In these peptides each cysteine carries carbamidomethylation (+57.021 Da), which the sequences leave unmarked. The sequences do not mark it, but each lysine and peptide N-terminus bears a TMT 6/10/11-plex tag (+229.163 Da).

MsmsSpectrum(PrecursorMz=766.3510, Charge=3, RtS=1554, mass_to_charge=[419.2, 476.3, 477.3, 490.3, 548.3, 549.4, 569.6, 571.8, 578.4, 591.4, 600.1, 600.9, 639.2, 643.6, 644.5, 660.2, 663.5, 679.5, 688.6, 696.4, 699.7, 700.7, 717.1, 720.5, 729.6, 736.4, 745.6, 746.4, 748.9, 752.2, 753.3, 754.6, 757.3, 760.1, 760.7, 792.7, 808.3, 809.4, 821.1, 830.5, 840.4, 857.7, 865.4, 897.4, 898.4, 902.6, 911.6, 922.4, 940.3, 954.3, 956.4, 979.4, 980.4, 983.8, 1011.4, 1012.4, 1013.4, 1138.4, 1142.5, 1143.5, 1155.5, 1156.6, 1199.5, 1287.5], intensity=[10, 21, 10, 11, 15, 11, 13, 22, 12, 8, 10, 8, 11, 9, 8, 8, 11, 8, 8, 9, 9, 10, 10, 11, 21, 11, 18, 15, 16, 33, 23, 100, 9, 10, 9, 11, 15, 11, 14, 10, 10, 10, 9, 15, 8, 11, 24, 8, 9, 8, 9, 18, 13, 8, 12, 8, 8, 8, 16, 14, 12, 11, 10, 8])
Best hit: SSGSPYGGGYGSGGGSGGYGSR[Deamidated]R (85%) / SSGSPYGGGYGSGGGSGGYGSRR[Deamidated] (5%)
Modifications: citrullination on R22; Theoretical neutral mass: 2296.0308 Da; Precursor error: +0.2 ppm; Explained intensity: 41%; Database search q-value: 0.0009; Protein's organism: Homo sapiens; Precursor neutral mass: 2296.031 Da; Stretches of unproven order: S1-S4, P5-Y6, R22-R23
Fragment matches under the best match:
911.6,b19^2
753.3,y7
476.3,y4
979.4,b9
1142.5,b10
808.3,b6
548.3,b4
897.4,y9
1143.5,b10+i
980.4,b9+i
578.4,y13^2
1155.5,y13
1011.4,y11
639.2,y5
1156.6,y13+i
1199.5,b11
419.2,y3
840.4,y8
700.7,b14^2
696.4,y6
865.4,b7
898.4,y9+i
591.4,b11-18^2
922.4,b8
688.6,y15^2
1138.4,y13-17
1012.4,y11+i
983.8,b21^2
954.3,y10

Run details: Sample species: Homo sapiens. Proteins were subjected to digestion with trypsin. Mass spectrometer Orbitrap Fusion, fragmentation CID. MS2 resolution: low (0.5 m/z tolerance).